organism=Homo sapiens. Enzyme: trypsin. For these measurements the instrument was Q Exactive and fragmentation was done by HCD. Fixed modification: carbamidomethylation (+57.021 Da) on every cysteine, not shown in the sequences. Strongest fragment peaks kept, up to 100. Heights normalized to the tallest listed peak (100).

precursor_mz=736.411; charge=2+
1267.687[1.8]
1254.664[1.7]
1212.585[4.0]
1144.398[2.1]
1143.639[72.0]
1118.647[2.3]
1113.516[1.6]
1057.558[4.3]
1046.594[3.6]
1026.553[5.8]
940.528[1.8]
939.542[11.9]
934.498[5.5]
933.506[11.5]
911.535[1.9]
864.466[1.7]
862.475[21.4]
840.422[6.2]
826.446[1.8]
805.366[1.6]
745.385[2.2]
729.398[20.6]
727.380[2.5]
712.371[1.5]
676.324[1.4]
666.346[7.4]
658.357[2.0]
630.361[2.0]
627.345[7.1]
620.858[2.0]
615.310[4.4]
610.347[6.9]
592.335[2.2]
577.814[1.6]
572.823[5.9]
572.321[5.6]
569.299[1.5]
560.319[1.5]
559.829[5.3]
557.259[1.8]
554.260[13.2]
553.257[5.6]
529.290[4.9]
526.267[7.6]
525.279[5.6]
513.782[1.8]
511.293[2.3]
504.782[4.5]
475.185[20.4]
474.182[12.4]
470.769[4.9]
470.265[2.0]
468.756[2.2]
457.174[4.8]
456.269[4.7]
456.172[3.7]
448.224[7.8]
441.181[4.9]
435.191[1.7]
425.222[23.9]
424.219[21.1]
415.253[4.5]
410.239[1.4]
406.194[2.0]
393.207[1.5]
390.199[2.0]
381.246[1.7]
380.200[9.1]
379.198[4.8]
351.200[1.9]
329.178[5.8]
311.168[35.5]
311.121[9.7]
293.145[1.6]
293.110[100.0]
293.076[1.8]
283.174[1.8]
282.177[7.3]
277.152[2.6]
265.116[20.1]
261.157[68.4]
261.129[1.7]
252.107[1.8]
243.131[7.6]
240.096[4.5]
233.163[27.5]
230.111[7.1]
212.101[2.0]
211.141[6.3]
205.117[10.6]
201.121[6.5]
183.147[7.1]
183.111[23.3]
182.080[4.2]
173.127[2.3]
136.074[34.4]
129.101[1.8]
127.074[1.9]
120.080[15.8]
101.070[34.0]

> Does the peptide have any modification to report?
No modification to report.

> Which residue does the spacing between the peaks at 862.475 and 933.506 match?
The gap is 71.031, which matches alanine (A), residue mass 71.037.

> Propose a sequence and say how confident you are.
1. VTQPLAPVHNPISV	near certain, 99%

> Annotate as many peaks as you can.
101.070 [Q immonium] | 173.127 [a2] | 183.111 [b2-H2O] | 201.121 [b2] | 205.117 [y2] | 282.177 [int PLA] | 311.168 [b3-H2O] | 329.178 [b3] | 381.246 [int LAPV] | 415.253 [y4] | 448.224 [int PVHN] | 511.293 [y5-H2O] | 529.290 [y5] | 569.299 [b11-NH3++] | 572.321 [y11++] | 572.823 [y11++ iso1] | 577.814 [b11++] | 592.335 [b6-H2O] | 610.347 [b6] | 627.345 [y12-H2O++] | 658.357 [int PVHNPI] | 666.346 [y6] | 862.475 [y8] | 933.506 [y9] | 1046.594 [y10] | 1057.558 [b10] | 1143.639 [y11] | 1254.664 [y12-NH3] | 1267.687 [b12]

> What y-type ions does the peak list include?
y2, y4, y5, y6, y8, y9, y10 and y11.

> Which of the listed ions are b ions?
b2, b3, b6, b10, b11 and b12.